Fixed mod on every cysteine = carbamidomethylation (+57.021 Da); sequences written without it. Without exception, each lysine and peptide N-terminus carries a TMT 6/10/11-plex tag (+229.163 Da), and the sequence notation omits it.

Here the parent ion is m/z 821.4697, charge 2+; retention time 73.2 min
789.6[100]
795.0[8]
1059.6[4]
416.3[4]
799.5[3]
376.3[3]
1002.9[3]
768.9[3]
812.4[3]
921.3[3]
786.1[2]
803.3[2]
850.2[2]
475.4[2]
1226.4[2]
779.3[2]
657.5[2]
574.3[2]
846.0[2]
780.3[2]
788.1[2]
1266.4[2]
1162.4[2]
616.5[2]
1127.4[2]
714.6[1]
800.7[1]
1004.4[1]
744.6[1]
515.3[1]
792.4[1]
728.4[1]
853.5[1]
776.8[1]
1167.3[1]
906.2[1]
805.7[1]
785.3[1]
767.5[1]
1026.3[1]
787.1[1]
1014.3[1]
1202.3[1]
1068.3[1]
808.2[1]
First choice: ADVTYAAM[+15.9949]VVK, probability 90%
Mods: oxidation on M8; Molecular formula: C68[13C]8H126N14[15N]2O21S; Theoretical neutral mass: 1640.9213 Da; Intensity explained: 10%; Bonds covered: 5 of 10; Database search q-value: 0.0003; Protein: Alpha-L-iduronidase (IDUA, P35475); Order not fixed by the main ion series: A1-D2, V3-A6, M8-V9
Annotated peaks: 416.3 (b2) | 376.3 (y1) | 812.4 (precursor-H2O^2) | 921.3 (b7) | 850.2 (b6) | 475.4 (y2) | 1226.4 (y9)

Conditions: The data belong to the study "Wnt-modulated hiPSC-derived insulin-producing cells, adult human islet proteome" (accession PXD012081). Sampled organism(s): Homo sapiens. The protease here was trypsin. Instrument: Orbitrap Fusion, CID. Fragments were measured at unit resolution, so match them within 0.5 m/z.